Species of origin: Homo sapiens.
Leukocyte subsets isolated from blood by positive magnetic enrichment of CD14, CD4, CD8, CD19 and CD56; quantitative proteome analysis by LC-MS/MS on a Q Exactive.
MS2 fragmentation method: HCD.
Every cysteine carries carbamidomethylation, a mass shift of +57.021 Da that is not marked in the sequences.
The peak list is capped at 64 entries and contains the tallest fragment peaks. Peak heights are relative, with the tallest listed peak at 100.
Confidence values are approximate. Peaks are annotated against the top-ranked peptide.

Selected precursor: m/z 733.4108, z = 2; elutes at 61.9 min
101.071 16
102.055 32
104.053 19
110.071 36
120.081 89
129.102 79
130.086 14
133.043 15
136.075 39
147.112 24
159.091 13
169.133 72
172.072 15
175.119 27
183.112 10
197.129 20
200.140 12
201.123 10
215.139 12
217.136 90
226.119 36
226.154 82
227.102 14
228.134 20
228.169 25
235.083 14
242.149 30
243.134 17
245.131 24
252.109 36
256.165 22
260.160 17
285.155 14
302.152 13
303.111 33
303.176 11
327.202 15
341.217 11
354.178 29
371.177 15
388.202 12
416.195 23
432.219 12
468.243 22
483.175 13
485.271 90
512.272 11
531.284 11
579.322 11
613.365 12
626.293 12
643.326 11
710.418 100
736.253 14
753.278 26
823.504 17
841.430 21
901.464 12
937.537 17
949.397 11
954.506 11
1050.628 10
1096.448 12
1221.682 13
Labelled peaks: 101.071 is imm. Q; 104.053 is imm. M; 217.136 is a2; 242.149 is y2-H2O; 243.134 is y2-NH3; 245.131 is b2; 260.160 is y2; 285.155 is int(GNL); 302.152 is b3; 303.111 is int(MGN); 341.217 is int(LNL); 354.178 is int(PQQ); 388.202 is a4; 416.195 is b4; 468.243 is y4-NH3; 485.271 is y4; 579.322 is int(PKPQQ); 613.365 is y5; 626.293 is b6-NH3; 643.326 is b6; 710.418 is y6; 823.504 is y7; 937.537 is y8; 1050.628 is y9; 1221.682 is y11
Likeliest peptide: IMGNLNLPKPQQI, probability 99%
Elemental formula: C65H112N18O18S
Explained intensity: 41%
Bond coverage: 9 of 12
From protein: Persulfide dioxygenase ETHE1, mitochondrial (ETHE1, O95571)
Location: 225-237
Taxon: Homo sapiens